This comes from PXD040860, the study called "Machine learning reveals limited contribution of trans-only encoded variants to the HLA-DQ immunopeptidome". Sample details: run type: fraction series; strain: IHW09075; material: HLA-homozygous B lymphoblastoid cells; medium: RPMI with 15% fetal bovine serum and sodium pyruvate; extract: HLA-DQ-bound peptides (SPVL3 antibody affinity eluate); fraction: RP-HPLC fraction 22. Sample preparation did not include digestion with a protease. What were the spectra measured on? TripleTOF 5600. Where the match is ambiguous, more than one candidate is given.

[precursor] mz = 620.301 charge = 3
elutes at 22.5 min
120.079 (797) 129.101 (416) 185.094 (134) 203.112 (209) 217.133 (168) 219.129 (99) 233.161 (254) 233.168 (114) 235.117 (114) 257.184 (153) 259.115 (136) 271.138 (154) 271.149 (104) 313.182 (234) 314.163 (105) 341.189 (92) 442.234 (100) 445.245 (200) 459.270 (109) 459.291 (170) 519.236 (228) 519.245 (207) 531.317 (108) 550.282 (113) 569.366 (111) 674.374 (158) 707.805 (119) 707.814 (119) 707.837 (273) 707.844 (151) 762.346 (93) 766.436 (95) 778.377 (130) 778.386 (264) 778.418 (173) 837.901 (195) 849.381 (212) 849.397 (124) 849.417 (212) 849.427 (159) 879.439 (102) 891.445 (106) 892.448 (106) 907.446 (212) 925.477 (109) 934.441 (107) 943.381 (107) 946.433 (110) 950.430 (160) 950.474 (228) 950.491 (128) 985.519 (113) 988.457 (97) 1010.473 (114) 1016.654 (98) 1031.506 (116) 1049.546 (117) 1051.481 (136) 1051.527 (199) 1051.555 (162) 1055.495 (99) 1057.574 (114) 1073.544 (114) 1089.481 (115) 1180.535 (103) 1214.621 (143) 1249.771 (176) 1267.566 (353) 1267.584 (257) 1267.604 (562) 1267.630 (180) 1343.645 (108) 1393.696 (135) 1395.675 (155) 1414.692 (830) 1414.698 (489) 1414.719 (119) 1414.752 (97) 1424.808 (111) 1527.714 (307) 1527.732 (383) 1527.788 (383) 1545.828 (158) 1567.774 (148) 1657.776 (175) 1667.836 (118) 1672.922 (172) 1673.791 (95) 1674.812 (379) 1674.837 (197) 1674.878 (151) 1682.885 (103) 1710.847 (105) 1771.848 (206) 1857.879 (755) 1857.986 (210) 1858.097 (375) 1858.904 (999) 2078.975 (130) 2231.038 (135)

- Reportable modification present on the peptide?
  No.

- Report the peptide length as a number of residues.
  17 residues long.

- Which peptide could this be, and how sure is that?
  1. SPFLFSETTAMKCRSPG	99%

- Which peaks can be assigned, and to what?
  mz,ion
120.079,immonium F
185.094,b2
341.189,int(RSP)
445.245,b4
519.236,y5
707.837,y13(2+)
778.377,y7
837.901,y15(2+)
849.397,y8
891.445,b8-18
892.448,b16(2+)
950.474,y9
1010.473,b9
1051.481,y10
1180.535,y11
1267.584,y12
1414.692,y13
1527.732,y14
1657.776,y15-17
1674.812,y15
1771.848,y16
1858.904,precursor

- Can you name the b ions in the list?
  b2, b4, b9 and b16.

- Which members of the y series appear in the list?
  y5, y7, y8, y9, y10, y11, y12, y13, y14, y15 and y16.

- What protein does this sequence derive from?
  Tumor necrosis factor alpha-induced protein 3 (TNFAIP3, P21580), residues 466 to 482.